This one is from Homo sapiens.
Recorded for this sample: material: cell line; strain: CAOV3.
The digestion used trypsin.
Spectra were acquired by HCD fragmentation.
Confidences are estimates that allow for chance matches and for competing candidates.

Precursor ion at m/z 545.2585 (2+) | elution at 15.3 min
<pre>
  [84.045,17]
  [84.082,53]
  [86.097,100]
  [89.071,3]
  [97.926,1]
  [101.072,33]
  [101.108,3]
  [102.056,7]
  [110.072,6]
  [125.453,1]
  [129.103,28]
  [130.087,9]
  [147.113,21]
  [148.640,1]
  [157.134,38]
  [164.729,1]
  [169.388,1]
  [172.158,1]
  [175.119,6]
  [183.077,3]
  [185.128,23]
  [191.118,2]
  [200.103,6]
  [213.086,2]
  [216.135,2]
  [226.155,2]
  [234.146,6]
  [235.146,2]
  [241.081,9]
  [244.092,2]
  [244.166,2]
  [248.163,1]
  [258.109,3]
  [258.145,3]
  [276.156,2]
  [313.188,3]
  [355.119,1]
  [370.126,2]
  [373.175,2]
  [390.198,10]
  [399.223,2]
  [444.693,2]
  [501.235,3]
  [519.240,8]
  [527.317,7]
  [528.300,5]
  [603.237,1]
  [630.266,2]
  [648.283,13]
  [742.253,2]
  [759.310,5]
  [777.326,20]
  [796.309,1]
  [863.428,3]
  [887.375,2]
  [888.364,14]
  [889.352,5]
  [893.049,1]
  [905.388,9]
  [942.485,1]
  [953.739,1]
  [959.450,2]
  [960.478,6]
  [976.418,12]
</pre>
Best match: LAQEEENEK
Estimated probability: 99%
Mods: none
Calculated monoisotopic mass: 1088.4986 Da
Precursor mass error: +3.5 ppm
Intensity explained: 82%
Observed mass: 1088.502 Da
Fragment assignments:
84.045,immonium E-H2O
84.082,immonium K-NH3
86.097,immonium L/I
101.072,immonium Q
101.108,immonium K
102.056,immonium E
129.103,y1-H2O
130.087,y1-NH3
147.113,y1
157.134,a2
185.128,b2
200.103,int. AQ
244.092,int. EN
258.109,int. QE
258.145,y2-H2O
276.156,y2
313.188,b3
373.175,y3-NH3
390.198,y3
501.235,y4-H2O
519.240,y4
630.266,y5-H2O
648.283,y5
759.310,y6-H2O
777.326,y6
887.375,y7-H2O
888.364,y7-NH3
905.388,y7
976.418,y8